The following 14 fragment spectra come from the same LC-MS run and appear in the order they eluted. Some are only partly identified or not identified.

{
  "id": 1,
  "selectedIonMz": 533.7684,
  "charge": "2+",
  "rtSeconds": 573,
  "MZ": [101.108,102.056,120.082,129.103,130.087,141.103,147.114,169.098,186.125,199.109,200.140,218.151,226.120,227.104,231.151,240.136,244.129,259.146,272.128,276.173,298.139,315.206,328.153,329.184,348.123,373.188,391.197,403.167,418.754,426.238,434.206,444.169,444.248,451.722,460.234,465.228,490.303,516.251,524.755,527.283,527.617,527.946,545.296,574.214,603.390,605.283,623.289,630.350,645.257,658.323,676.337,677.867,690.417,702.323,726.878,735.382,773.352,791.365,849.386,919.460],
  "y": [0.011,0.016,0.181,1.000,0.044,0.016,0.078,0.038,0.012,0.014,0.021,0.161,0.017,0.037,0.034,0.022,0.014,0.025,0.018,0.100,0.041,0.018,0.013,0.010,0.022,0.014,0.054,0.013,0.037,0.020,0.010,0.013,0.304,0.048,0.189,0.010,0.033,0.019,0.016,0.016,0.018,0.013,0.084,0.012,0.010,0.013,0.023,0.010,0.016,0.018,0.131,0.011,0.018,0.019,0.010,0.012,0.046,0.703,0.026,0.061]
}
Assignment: FKDMTPEAK, probability 99%
Mods: none
Theoretical neutral mass: 1065.5165 Da
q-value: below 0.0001
Annotation:
y1 147.114
y2 218.151
y4 444.248
y5 545.296
y6 676.337
y7 791.365
y8 919.460
y8(2+) 460.234
b2 276.173
b3 391.197
b5 623.289
b7 849.386
y1-H2O 129.103
y1-NH3 130.087
y2-H2O 200.140
y3-H2O 329.184
y4-H2O 426.238
y5-H2O 527.283
y6-H2O 658.323
y7-H2O 773.352
y8-NH3(2+) 451.722
b2-NH3 259.146
b3-H2O 373.188
b5-H2O 605.283
internal TP 199.109
internal PE 227.104
internal KD 244.129
internal PEA 298.139
internal TPE 328.153
internal DMT 348.123
imm. K 101.108
imm. E 102.056
imm. F 120.082

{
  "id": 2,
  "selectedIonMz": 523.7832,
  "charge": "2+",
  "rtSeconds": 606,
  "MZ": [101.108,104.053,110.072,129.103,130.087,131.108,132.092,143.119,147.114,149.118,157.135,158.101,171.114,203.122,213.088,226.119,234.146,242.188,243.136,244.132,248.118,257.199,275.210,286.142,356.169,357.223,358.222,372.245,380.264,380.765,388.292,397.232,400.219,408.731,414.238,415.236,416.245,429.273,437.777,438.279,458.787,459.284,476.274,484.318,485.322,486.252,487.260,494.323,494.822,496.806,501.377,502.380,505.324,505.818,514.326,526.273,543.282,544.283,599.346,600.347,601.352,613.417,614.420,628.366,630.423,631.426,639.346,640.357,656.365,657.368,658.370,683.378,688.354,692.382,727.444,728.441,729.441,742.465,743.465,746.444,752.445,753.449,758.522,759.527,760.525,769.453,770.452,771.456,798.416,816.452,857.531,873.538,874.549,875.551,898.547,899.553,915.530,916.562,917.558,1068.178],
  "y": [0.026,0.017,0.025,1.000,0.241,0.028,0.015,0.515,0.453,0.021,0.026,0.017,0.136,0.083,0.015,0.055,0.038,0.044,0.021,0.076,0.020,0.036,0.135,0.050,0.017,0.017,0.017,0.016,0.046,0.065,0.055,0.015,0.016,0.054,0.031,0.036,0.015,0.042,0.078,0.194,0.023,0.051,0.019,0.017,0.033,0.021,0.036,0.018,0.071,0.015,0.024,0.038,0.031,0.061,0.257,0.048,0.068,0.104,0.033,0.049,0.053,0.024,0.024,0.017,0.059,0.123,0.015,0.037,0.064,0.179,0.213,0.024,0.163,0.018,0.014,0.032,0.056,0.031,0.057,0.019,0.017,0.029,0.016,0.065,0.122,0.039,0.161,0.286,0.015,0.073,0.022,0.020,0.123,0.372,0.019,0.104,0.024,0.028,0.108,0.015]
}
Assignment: MVKPDLESK, probability 99%
Mods: none
Theoretical neutral mass: 1045.5478 Da
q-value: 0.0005
Annotation:
y1 147.114
y2 234.146
y4 476.274
y6 688.354
y7 816.452
y7(2+) 408.731
y1-H2O 129.103
y1-NH3 130.087
y7-NH3(2+) 400.219
a2 203.122
imm. K 101.108
imm. M 104.053
Further peaks fit a co-eluting peptide: GLDKEILKK (2+), giving b2 171.114, y2 275.210, b3 286.142, y3 388.292, b4 414.238, y4 501.377, b5 543.282, y5 630.423, b6 656.365, y6 758.522, b7 769.453

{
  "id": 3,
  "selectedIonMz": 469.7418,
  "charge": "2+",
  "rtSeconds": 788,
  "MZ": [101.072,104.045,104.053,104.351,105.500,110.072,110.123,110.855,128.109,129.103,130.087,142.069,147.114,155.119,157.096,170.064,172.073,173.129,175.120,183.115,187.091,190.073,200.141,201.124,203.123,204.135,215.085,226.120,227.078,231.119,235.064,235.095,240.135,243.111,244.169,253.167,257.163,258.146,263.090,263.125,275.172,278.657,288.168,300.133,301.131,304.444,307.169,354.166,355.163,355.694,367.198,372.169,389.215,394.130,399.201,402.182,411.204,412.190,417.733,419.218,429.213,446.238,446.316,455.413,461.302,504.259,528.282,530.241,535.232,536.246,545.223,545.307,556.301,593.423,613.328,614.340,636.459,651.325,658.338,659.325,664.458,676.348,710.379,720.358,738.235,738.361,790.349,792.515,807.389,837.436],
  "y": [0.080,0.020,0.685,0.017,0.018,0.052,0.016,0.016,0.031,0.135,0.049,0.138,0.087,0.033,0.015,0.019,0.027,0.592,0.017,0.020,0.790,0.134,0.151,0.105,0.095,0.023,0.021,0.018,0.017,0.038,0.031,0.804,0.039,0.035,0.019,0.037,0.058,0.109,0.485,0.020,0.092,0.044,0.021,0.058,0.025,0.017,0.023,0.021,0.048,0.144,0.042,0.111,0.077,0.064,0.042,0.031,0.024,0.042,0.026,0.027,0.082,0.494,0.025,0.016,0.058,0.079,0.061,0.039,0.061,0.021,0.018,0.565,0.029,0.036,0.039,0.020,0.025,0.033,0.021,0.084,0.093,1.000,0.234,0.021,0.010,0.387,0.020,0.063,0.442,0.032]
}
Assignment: TVSFHYGK, probability 99%
Mods: none
Theoretical neutral mass: 937.4658 Da
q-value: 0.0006
Annotation:
y1 147.114
y2 204.135
y3 367.198
y4 504.259
y5 651.325
y6 738.361
y7 837.436
y7(2+) 419.218
b2 201.124
y1-H2O 129.103
y1-NH3 130.087
b2-H2O 183.115
a2 173.129
imm. H 110.072
Further peaks fit a co-eluting peptide: MMMVGNQK (2+), giving b2 263.090, y2 275.172, y3 389.215, b3 394.130, y4 446.238, y5 545.307, y6 676.348, y7 807.389

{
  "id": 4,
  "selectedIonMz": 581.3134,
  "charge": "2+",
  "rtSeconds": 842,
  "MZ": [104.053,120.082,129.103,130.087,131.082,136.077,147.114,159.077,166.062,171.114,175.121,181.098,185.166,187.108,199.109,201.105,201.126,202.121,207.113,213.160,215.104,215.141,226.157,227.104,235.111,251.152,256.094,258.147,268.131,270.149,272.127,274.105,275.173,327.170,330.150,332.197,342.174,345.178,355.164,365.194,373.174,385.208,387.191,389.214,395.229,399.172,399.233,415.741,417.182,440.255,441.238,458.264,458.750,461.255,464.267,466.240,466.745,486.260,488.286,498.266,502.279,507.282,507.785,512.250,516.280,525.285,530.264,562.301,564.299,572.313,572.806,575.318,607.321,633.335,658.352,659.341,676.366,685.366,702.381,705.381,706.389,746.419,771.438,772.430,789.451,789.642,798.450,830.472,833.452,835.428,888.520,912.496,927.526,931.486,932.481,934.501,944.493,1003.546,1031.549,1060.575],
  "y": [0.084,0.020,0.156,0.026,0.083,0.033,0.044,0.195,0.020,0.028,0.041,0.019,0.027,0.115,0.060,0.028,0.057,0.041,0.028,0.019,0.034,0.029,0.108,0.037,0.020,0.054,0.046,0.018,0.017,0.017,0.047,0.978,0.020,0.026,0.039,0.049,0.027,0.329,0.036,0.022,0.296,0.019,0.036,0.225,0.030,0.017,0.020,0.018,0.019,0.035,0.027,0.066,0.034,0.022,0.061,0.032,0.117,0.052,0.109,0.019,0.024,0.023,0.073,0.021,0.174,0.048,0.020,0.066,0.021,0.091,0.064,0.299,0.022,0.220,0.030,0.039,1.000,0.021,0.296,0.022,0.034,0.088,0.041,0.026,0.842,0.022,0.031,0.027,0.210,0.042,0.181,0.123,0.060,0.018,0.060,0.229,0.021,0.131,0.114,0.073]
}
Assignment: TGDVITSVGGQK, probability 99%
Mods: none
Theoretical neutral mass: 1160.6037 Da
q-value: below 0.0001
Annotation:
y1 147.114
y2 275.173
y3 332.197
y4 389.214
y5 488.286
y6 575.318
y7 676.366
y8 789.451
y8(2+) 395.229
y9 888.520
y10 1003.546
y10(2+) 502.279
y11 1060.575
b2 159.077
b3 274.105
b4 373.174
b5 486.260
y1-H2O 129.103
y1-NH3 130.087
y2-NH3 258.147
y7-H2O 658.352
y7-NH3 659.341
y8-H2O 771.438
y8-NH3 772.430
b3-H2O 256.094
b4-H2O 355.164
a2 131.082
a4 345.178
a5 458.264
p-H2O(2+) 572.313
internal VI-CO 185.166
internal SV 187.108
internal VI 213.160
internal DV 215.104
internal IT 215.141
internal GDV 272.127
internal GDVI 385.208
Further peaks fit a co-eluting peptide: MPTSIATNATR (2+), giving y1 175.121, b3 330.150, b4 417.182, b5 530.264, y5 562.301, y6 633.335, y7 746.419, y8 833.452, y9 934.501, y10 1031.549

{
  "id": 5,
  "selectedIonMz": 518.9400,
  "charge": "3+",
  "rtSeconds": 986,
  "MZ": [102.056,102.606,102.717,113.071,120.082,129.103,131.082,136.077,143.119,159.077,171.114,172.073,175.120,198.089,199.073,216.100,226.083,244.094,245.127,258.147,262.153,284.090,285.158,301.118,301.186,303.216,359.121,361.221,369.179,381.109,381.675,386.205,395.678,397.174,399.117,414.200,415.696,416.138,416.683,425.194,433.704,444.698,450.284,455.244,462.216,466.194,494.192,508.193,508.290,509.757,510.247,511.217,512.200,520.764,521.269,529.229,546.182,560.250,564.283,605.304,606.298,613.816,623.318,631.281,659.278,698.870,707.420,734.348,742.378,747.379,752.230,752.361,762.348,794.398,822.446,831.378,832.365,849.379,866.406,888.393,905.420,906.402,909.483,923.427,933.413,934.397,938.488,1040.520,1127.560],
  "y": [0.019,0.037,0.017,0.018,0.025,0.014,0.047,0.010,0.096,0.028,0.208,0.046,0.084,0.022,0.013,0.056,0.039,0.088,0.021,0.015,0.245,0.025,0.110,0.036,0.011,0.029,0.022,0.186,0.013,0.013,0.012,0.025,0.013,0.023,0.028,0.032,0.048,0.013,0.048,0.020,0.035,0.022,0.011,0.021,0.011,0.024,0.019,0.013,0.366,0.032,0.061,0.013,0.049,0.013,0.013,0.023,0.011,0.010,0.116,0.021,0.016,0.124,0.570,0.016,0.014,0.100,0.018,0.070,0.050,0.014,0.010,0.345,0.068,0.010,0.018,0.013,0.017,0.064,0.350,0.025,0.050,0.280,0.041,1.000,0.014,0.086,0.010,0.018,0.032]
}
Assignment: ASGLVSMSDKEFKR, probability 90%
Mods: none
Theoretical neutral mass: 1553.7872 Da
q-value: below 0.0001
Annotation:
y1 175.120
y2 303.216
y3 450.284
y5 707.420
y6 822.446
y7 909.483
y7(2+) 455.244
y8 1040.520
y8(2+) 520.764
y9 1127.560
y9(2+) 564.283
y10(2+) 613.816
y12(2+) 698.870
y13(2+) 742.378
b2 159.077
b3 216.100
y10-NH3(2+) 605.304
b3-H2O 198.089
a2 131.082
imm. E 102.056
imm. F 120.082
y8(2+)+i 521.269
Further peaks fit a co-eluting peptide: LGNEDFVSR (2+), giving b2 171.114, y2 262.153, b3 285.158, y3 361.221, b4 414.200, y4 508.290, b5 529.229, y5 623.318, y6 752.361, y7 866.406, y8 923.427

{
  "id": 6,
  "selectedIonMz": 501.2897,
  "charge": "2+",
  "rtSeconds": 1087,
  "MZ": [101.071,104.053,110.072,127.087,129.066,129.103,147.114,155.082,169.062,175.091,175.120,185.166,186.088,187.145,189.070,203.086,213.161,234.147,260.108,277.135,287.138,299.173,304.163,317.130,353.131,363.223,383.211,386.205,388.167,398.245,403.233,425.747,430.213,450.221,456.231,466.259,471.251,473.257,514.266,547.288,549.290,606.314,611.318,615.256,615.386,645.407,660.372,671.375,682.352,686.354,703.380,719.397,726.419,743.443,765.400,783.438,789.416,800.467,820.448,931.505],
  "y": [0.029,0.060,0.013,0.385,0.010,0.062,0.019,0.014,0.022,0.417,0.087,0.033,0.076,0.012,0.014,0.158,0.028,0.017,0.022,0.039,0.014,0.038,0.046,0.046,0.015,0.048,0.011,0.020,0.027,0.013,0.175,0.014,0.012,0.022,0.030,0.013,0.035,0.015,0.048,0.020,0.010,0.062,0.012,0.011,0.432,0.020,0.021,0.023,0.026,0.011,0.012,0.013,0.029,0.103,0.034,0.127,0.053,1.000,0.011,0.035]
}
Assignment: LVELAEATR, probability 90%
Mods: none
Theoretical neutral mass: 1000.5553 Da
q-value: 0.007
Annotation:
y1 175.120
y5 547.288
y6 660.372
y7 789.416
b2 213.161
y7-H2O(2+) 386.205
a2 185.166
Further peaks fit a co-eluting peptide: ERIDPATLGVSESK (3+), giving y1 147.114, y2 234.147, y4 450.221, b4 514.266, y5 549.290, y6 606.314, b5 611.318, b6 682.352, y7 719.397, y8 820.448

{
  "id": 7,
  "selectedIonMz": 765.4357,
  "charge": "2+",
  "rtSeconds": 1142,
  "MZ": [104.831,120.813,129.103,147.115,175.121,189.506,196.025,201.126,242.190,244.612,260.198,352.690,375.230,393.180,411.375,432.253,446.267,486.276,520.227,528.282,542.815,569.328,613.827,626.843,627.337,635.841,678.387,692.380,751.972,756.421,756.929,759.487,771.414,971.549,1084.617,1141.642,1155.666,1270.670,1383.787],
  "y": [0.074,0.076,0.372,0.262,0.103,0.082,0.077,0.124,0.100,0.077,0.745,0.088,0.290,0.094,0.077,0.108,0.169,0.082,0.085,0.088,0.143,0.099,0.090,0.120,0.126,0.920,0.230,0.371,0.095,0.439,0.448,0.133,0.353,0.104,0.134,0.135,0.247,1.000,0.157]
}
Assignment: RELEKDVTLADLK, probability 99%
Mods: none
Theoretical neutral mass: 1528.8461 Da
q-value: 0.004
Annotation:
y1 147.115
y2 260.198
y3 375.230
y4 446.267
b4 528.282
b6 771.414
b8(2+) 486.276
b9 1084.617
b9(2+) 542.815
b10 1155.666
b11 1270.670
b11(2+) 635.841
b12 1383.787
b12(2+) 692.380
y1-H2O 129.103
y2-H2O 242.190
y12-H2O(2+) 678.387
b10-H2O(2+) 569.328
b11-H2O(2+) 626.843
b11-NH3(2+) 627.337
p-H2O(2+) 756.421
p-NH3(2+) 756.929
internal VT 201.126

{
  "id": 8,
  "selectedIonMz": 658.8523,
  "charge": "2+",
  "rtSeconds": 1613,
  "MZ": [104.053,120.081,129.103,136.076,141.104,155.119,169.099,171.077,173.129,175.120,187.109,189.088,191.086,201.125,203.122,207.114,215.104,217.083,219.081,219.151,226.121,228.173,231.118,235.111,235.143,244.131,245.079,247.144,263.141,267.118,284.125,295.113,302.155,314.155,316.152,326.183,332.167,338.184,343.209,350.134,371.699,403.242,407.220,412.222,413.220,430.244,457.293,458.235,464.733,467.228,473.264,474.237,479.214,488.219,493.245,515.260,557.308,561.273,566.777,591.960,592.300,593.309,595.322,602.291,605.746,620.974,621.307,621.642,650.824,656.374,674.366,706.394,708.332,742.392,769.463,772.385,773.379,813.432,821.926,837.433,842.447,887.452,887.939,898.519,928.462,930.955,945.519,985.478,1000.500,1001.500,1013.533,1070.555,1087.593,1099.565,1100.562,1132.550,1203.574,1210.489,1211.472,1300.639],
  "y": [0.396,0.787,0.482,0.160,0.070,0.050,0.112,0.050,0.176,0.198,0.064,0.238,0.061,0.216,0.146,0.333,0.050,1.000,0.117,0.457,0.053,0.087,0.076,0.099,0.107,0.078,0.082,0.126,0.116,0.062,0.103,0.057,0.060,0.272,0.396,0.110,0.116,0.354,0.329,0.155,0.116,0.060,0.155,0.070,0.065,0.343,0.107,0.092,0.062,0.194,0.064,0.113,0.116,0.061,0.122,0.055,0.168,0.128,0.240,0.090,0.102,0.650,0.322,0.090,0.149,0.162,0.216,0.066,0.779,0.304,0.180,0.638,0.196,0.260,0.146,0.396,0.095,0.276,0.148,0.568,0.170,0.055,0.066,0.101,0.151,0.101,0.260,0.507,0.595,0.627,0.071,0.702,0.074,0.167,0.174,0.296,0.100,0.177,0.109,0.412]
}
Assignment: FVGDEIVVDAPR, probability 99%
Mods: none
Theoretical neutral mass: 1315.6772 Da
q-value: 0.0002
Annotation:
y1 175.120
y3 343.209
y4 458.235
y5 557.308
y6 656.374
y7 769.463
y9 1013.533
y10 1070.555
b2 247.144
y3-NH3 326.183
a2 219.151
imm. F 120.081
Further peaks fit a co-eluting peptide: LSMVKDPAFGDAFKEYR (3+), giving b2 201.125, b3 332.167, y2 338.184, y3 467.228, y4 595.322, y5 742.392, y6 813.432, b8 842.447, y7 928.462, y8 985.478, y9 1132.550, y11 1300.639

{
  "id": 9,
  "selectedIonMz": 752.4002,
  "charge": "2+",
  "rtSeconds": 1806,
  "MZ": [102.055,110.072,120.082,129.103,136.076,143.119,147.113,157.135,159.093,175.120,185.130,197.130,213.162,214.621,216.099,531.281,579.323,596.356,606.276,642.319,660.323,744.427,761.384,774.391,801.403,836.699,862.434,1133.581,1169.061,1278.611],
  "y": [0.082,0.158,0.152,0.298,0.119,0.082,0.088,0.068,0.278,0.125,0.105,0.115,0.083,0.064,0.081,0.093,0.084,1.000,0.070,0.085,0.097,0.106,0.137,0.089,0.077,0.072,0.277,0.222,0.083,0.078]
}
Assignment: IAWGTLTTEAGEVR, probability 99%
Mods: none
Theoretical neutral mass: 1502.7729 Da
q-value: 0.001
Annotation:
y1 175.120
y6 660.323
y7 761.384
y8 862.434
y11 1133.581
b2 185.130
y6-H2O 642.319
a2 157.135
imm. E 102.055
imm. W 159.093

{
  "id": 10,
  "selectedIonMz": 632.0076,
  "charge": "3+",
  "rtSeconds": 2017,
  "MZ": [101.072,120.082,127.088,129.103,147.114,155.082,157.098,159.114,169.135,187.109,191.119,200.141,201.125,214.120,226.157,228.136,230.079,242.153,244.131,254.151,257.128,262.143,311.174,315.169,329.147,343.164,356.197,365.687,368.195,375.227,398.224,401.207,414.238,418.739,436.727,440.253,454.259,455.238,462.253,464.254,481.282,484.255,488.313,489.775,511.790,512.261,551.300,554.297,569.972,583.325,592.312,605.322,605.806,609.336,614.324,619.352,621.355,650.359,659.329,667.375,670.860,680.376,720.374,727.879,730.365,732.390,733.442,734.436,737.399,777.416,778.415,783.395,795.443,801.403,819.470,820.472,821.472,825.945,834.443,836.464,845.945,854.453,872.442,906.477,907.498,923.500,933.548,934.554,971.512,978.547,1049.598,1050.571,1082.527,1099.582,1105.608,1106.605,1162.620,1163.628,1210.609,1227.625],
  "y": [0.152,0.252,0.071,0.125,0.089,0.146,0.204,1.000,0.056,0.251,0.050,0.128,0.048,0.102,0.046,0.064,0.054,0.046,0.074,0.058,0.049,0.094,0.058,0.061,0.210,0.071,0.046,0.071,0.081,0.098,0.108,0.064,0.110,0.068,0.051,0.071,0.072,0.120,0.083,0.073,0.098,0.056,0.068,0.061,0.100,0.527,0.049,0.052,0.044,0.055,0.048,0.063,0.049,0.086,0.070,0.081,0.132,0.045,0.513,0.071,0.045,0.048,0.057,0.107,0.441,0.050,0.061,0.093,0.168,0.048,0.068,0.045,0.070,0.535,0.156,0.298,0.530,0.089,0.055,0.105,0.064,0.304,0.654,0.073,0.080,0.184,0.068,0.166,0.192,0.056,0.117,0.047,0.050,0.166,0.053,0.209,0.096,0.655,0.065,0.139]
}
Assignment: SVGPVNIQQVAAAFGGGGHK, probability 99%
Mods: none
Theoretical neutral mass: 1892.9857 Da
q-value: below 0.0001
Annotation:
y1 147.114
y5 455.238
y6 512.261
y7 659.329
y8 730.365
y8(2+) 365.687
y9 801.403
y9(2+) 401.207
y10 872.442
y10(2+) 436.727
y11 971.512
y12 1099.582
y13 1227.625
y13(2+) 614.324
y14(2+) 670.860
y15(2+) 727.879
y16(2+) 777.416
y17(2+) 825.945
y18(2+) 854.453
y18(3+) 569.972
b2 187.109
b3 244.131
b5 440.253
b6 554.297
b7 667.375
b8 795.443
b9 923.500
y1-H2O 129.103
y13-NH3 1210.609
y13-NH3(2+) 605.806
y18-NH3(2+) 845.945
b7-NH3 650.359
b8-NH3 778.415
b9-NH3 906.477
a2 159.114
internal GP-CO 127.088
internal GP 155.082
internal NI-CO 200.141
internal NI 228.136
internal IQ 242.153
internal VGP 254.151
internal QQ 257.128
internal PVN 311.174
internal NIQ 356.197
internal GPVN 368.195
internal NIQQ 484.255
internal PVNIQQ 680.376
imm. Q 101.072
imm. F 120.082
Further peaks fit a co-eluting peptide: VGGDISIMLLDK (2+), giving b2 157.098, b3 214.120, y2 262.143, b4 329.147, y3 375.227, y4 488.313, y5 619.352, y7 819.470

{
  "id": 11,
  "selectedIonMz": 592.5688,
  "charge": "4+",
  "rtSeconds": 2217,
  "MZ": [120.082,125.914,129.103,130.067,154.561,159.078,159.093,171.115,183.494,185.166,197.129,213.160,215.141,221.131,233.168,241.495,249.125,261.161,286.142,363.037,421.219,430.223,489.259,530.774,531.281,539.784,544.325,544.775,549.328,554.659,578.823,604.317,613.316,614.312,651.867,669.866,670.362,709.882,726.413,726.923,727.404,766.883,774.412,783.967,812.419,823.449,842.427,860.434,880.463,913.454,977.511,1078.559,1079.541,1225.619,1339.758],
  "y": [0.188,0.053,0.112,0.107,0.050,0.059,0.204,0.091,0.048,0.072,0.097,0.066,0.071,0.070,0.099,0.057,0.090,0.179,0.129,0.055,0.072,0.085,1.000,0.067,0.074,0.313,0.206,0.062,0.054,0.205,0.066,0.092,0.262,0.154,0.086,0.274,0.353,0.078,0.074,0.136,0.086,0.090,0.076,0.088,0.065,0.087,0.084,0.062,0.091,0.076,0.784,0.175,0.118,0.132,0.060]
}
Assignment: QKTSWIDAVLFTPGYLREDK, probability 90%
Mods: none
Theoretical neutral mass: 2366.2270 Da
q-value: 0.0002
Annotation:
y6 823.449
y7 880.463
y8 977.511
y8(2+) 489.259
y9 1078.559
y9(2+) 539.784
y10 1225.619
y10(2+) 613.316
y11(2+) 669.866
y14(2+) 812.419
b7(2+) 430.223
y1-H2O 129.103
y9-H2O(2+) 530.774
y9-NH3(2+) 531.281
y10-H2O(2+) 604.317
b7-H2O(2+) 421.219
b8-NH3 913.454
internal AV 171.115
internal VL-CO 185.166
internal VL 213.160
internal FT-CO 221.131
internal LF-CO 233.168
internal FT 249.125
internal LF 261.161
internal DAV 286.142
imm. F 120.082
imm. W 159.093
y11(2+)+i 670.362

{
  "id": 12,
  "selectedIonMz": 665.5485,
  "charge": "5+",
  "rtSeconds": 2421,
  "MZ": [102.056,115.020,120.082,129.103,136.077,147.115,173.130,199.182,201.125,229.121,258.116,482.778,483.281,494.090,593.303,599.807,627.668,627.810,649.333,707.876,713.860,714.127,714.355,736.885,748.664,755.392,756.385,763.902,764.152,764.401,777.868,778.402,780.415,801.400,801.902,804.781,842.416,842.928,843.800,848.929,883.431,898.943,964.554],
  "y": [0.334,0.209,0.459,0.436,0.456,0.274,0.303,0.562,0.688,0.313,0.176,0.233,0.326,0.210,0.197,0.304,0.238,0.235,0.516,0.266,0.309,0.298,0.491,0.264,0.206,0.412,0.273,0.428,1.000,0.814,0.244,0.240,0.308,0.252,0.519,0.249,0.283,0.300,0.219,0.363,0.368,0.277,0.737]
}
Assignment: GKHVTVQEGDFVEAGELLTEGYPELHDILK, probability 90%
Mods: none
Theoretical neutral mass: 3322.6721 Da
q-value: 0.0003
Annotation:
y1 147.115
y8 964.554
y8(2+) 482.778
y12(2+) 707.876
y13(2+) 764.401
b11(2+) 599.807
b12(2+) 649.333
b13(2+) 713.860
b15(2+) 777.868
b16(2+) 842.416
b17(2+) 898.943
y1-H2O 129.103
y13-H2O(2+) 755.392
imm. E 102.056
imm. F 120.082
imm. Y 136.077

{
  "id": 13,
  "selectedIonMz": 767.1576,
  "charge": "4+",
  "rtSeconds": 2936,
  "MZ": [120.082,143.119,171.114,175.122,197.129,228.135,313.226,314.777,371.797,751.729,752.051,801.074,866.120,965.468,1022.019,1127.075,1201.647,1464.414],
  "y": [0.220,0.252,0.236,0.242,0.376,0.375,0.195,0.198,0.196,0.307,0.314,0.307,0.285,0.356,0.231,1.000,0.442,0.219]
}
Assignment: VAGIEPVFPLIFMDGKDDYEKLWNIR, probability 90%
Mods: none
Theoretical neutral mass: 3064.5732 Da
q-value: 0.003
Annotation:
y1 175.122
y15(2+) 965.468
y16(2+) 1022.019
y18(2+) 1127.075
y18(3+) 751.729
y21(3+) 866.120
b2 171.114
b3 228.135
a2 143.119
internal PV 197.129
imm. F 120.082

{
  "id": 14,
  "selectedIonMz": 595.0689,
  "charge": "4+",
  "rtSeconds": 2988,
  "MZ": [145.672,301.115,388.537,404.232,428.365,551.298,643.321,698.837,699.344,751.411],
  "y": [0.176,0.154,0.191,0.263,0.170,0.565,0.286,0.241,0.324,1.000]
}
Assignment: QPQYKPMNVAEQVISLFAGTR, probability 60%
Annotation:
y4 404.232
y5 551.298
y7 751.411
b12-H2O(2+) 698.837
b12-H2O(2+)+i 699.344

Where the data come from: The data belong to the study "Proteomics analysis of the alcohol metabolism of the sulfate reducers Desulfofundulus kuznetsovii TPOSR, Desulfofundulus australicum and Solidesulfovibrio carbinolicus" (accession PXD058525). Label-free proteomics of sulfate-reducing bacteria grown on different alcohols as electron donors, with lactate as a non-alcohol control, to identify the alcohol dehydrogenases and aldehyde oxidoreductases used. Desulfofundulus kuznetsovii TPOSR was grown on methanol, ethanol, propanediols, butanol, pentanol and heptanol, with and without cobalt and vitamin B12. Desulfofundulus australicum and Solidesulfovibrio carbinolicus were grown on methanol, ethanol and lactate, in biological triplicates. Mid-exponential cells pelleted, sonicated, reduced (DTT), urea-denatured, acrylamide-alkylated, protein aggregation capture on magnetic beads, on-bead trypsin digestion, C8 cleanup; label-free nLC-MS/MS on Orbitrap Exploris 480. Sample details: material: cells; genotype: wild type; treatment: electron donor: ethanol; dose: 20 mM; medium: sulfate basal medium with cobalt and vitamin B12; time: mid-exponential phase. The peptides result from digestion with trypsin. Note that the data were acquired on Orbitrap Exploris 480 with HCD fragmentation.